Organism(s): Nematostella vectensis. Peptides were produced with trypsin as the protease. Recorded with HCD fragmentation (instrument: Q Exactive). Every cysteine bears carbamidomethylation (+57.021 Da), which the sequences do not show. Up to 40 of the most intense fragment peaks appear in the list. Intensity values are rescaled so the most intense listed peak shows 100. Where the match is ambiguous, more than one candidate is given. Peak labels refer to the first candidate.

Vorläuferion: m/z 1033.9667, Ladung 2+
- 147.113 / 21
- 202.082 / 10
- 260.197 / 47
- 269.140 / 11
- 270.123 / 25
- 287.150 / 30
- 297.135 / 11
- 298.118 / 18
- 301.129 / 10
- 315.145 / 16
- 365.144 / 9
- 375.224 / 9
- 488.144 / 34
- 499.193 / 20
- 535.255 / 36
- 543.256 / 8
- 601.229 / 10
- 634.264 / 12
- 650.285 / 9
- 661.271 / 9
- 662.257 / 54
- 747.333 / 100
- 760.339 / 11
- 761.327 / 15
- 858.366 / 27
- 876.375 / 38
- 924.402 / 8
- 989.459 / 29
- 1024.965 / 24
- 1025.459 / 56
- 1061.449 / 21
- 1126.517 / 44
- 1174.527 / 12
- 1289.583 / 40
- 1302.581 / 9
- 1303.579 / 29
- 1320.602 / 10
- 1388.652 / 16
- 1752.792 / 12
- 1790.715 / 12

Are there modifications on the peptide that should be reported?
No.

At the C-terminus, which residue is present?
Lysine, i.e. K.

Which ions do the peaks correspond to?
147.113: y1 +K | 260.197: y2 +L | 375.224: y3 +D | 535.255: y4 +C | 650.285: y5 +D | 747.333: y6 +P | 876.375: y7 +E | 989.459: y8 +I | 1126.517: y9 +H | 1289.583: y10 +Y | 1388.652: y11 +V | 1752.792: y14 +SNY | 315.145: b2 +QW | 1320.602: b10 | 858.366: y7-H2O | 297.135: b2-H2O | 298.118: b2-NH3 | 499.193: b4-NH3 | 661.271: b5-H2O | 662.257: b5-NH3 | 760.339: b6-H2O | 761.327: b6-NH3 | 1061.449: b8-NH3 | 1174.527: b9-NH3 | 1302.581: b10-H2O | 1303.579: b10-NH3 | 1790.715: b14-NH3 | 287.150: a2 | 1024.965: precursor-H2O++ | 1025.459: precursor-NH3++ | 202.082: int SN | 301.129: int YH | 365.144: int SNY | 488.144: int PDCD | 543.256: int YHIE | 601.229: int PDCDL

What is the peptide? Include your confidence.
QWSNYVYHIEPDCDLK (99%)